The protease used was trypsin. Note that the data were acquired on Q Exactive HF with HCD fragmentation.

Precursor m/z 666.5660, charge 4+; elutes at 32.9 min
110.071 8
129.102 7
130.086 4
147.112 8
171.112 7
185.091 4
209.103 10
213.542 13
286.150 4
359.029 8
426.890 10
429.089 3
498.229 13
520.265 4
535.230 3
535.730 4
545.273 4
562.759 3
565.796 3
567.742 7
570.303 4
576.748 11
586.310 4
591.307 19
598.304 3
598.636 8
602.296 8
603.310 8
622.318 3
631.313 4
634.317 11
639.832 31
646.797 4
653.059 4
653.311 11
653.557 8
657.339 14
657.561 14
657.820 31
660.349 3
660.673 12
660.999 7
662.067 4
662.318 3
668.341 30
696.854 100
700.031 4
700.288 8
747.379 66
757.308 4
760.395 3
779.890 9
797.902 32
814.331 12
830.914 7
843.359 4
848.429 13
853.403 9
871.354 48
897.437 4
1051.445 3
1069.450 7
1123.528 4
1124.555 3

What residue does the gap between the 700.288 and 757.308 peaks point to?
The gap comes to 57.020. The residue that fits is glycine (G), residue mass 57.021.

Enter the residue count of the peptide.
The peptide is 27 residues long.

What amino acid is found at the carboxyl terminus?
R = arginine.

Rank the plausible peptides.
{"REPDSN[Deamidated]GGGPTTTGGPPAGAEEAQRPR": "near certain"}

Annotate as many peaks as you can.
y11++ at 591.307 | y12++ at 639.832 | y12+++ at 426.890 | y13++ at 668.341 | y14++ at 696.854 | y15++ at 747.379 | y16++ at 797.902 | y17++ at 848.429 | y18+++ at 598.304 | b2 at 286.150 | b4 at 498.229 | b6 at 700.288 | b7 at 757.308 | b8 at 814.331 | b9 at 871.354 | b11 at 1069.450 | b11++ at 535.230 | y12-NH3++ at 631.313 | b11-H2O at 1051.445 | b12-H2O++ at 576.748 | a9 at 843.359 | p-H2O++++ at 662.067 | p-H2O++++ isotope at 662.318

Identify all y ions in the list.
y11, y12, y13, y14, y15, y16, y17 and y18.

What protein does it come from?
Protein MTSS 1 (Mtss1, Q8R1S4), residues 437 to 463.